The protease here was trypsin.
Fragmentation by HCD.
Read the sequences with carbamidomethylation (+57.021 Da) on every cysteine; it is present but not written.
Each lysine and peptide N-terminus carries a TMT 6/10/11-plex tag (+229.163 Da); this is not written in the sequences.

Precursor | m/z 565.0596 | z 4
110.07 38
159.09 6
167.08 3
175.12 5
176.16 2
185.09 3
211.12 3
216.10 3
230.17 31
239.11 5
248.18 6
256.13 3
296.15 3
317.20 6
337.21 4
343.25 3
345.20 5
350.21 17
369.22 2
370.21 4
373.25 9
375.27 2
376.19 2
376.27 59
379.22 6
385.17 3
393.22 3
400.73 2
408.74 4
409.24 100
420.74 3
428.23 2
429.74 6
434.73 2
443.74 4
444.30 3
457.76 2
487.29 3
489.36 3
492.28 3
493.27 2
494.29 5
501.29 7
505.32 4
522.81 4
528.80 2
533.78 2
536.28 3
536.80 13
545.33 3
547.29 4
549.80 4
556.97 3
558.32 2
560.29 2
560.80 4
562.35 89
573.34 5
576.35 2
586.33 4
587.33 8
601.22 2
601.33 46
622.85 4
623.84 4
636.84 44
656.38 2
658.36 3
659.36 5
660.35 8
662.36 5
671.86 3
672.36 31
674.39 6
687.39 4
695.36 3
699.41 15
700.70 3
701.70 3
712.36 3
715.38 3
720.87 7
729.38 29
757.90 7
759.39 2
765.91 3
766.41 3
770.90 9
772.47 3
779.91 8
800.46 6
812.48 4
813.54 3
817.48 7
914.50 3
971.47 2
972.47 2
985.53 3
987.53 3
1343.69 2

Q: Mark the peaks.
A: 110.07 is immonium H; 159.09 is immonium W; 167.08 is int PS-18; 185.09 is int PS; 211.12 is int TH-28; 216.10 is int NT; 230.17 is whole tag; 239.11 is int TH; 256.13 is int PSA; 317.20 is a1; 345.20 is b1; 350.21 is y3(2+); 376.27 is y1; 385.17 is int PSAE; 400.73 is y4(2+); 409.24 is b3(2+); 492.28 is b5-18(2+); 493.27 is y6(2+); 501.29 is b5(2+); 536.80 is b6(2+); 545.33 is y2-17; 560.80 is prec-17(4+); 562.35 is y2; 601.33 is b7(2+); 636.84 is b8(2+); 672.36 is b9(2+); 699.41 is y3; 712.36 is y11-17(2+); 720.87 is y11(2+); 729.38 is b10(2+); 770.90 is b11-18(2+); 779.91 is b11(2+); 800.46 is y4; 817.48 is b3; 914.50 is y5; 985.53 is y6; 1343.69 is y10

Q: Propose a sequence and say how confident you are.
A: DKDPSAEAANTHWK (99%)

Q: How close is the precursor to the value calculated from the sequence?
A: Calculation gives m/z 565.0600, hence an error of -0.6 ppm.